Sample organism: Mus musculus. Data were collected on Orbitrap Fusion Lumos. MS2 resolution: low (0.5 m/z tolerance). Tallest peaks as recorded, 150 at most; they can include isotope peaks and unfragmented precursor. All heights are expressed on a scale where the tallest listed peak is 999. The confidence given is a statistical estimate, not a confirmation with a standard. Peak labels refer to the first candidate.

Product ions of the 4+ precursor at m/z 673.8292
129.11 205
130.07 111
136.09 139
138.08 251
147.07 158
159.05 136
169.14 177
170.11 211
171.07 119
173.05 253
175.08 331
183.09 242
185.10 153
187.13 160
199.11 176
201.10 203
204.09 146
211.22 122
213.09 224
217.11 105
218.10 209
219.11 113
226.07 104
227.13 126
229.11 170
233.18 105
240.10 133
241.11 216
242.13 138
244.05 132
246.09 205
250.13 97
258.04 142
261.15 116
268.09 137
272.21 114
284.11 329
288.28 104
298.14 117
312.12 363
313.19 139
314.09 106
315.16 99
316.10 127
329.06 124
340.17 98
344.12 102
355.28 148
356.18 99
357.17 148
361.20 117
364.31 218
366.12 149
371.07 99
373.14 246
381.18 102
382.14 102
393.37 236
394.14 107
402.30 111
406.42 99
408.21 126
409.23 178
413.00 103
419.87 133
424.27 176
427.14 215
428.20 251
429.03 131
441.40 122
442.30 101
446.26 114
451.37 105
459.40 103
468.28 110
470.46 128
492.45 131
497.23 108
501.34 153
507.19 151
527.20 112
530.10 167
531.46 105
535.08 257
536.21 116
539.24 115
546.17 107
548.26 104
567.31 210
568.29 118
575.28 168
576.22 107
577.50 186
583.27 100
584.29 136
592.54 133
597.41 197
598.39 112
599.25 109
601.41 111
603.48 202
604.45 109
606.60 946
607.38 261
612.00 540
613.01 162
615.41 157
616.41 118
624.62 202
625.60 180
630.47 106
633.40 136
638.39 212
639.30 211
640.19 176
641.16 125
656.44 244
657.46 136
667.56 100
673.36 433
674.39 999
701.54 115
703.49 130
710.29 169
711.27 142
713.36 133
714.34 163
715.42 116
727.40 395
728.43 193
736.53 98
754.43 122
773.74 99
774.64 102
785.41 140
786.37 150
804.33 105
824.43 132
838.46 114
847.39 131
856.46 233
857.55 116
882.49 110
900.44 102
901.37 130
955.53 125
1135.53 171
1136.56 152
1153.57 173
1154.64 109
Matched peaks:
y1 +R 175.08
y3 +PT 373.14
y4 +K 501.34
y5 +E 630.47
y6 +P 727.40
y7 +E 856.46
y8 +V 955.53
y10 +PT 1153.57
y16²⁺ 882.49
b2 +NM 246.09
b4 +TV 446.26
b5 +E 575.28
y11-H3PO4²⁺ 612.00
a2 218.10
y6 M+1 728.43
y7 M+1 857.55
y10 M+1 1154.64
Interpretation: NMTVEQLLTGSPTS(ph)PTVEPEKPTR [75%] / NMTVEQLLTGS(ph)PTSPTVEPEKPTR [15%]
The peaks do not settle the modification site.
Protein's organism: Mus musculus
Precursor neutral mass: 2691.288 Da